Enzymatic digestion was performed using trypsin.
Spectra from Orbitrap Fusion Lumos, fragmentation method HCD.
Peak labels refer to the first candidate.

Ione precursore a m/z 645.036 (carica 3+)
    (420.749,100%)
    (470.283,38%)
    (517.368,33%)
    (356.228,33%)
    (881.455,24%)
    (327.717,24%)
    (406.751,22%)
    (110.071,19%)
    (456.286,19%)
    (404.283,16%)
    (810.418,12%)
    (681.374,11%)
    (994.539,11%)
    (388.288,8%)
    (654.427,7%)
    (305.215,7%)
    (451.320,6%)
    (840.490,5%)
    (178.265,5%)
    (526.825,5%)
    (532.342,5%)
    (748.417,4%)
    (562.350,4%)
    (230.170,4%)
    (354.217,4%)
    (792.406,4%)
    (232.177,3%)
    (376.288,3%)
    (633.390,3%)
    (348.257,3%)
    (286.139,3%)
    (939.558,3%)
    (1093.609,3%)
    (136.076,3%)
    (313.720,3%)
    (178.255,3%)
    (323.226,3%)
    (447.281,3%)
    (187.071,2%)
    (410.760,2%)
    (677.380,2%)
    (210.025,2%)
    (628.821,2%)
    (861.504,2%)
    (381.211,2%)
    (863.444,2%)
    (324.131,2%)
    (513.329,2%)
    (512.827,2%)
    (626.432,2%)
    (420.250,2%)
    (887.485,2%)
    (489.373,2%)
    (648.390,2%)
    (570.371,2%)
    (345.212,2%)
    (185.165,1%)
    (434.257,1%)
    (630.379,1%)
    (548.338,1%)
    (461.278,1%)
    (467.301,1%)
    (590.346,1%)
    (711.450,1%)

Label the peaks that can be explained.
y3 +K(tmtpro)DD	681.374
y4 +E	810.418
y5 +A	881.455
y6 +I	994.539
y7 +V	1093.609
b1 +(tmtpro)-V	404.283
b2 +L	517.368
b3 +H	654.427
b3^2	327.717
b4 +G	711.450
b4^2	356.228
b5 +E	840.490
b5^2	420.749
b6 +V	939.558
b6^2	470.283
b7^2 +I	526.825
b8^2 +A	562.350
y4-H2O	792.406
y5-H2O	863.444
b6-H2O^2	461.278
a1	376.288
a2	489.373
a3	626.432
internal GE	187.071
internal GEV	286.139
internal HGE	324.131
internal K(tmtpro)D	548.338
internal AEK(tmtpro)	633.390
internal EK(tmtpro)D	677.380
internal AEK(tmtpro)D	748.417
Imm-H	110.071
cleaved tag	305.215

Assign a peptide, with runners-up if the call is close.
(tmtpro)-VLHGEVIAEK(tmtpro)DD (0.99)